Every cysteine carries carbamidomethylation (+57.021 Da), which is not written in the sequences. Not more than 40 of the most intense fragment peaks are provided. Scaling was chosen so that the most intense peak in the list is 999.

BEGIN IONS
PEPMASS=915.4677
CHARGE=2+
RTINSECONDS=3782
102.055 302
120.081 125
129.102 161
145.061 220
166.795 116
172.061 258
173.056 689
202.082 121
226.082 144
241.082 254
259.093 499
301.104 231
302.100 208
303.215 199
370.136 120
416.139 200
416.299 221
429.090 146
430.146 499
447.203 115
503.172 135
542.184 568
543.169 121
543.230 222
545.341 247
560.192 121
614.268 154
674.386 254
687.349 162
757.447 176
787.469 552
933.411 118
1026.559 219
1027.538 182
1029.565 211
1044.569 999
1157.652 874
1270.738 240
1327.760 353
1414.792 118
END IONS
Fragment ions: 303.215 is y2, 416.299 is y3, 545.341 is y4, 674.386 is y5, 787.469 is y6, 1044.569 is y8, 1157.652 is y9, 1270.738 is y10, 1327.760 is y11, 1414.792 is y12, 173.056 is b1, 302.100 is b2, 416.139 is b3, 503.172 is b4, 560.192 is b5, 129.102 is y1-H2O, 1026.559 is y8-H2O, 1027.538 is y8-NH3, 542.184 is b5-H2O, 543.169 is b5-NH3, 145.061 is a1, 202.082 is NS internal, 241.082 is EE-H2O internal, 259.093 is EE internal, 102.055 is imm E
Leading candidate: [Carbamyl]-EENSGLLQELEELRK (confident)
Modified residues: carbamylation on the N-terminus
Elemental formula: C76H128N22O30
Calculated monoisotopic mass: 1828.9167 Da
Share of listed intensity explained: 74%
Cleavages seen: 12 of 14
Protein: CAP-Gly domain-containing linker protein 1 (CLIP1, P30622)
Residues: 1063-1077
Organism: Homo sapiens
Stretches of unproven order: Q8-E9, R14-K15

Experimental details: Sample from Homo sapiens. Sample details: clinical group: histologically normal; time: adult; material: CD4+ T cells; extract: basic reversed-phase peptide fractionation; method: basic reversed-phase fractionation, LTQ Orbitrap Velos; fraction: 14. Protease: trypsin. Precursor fragmentation: HCD.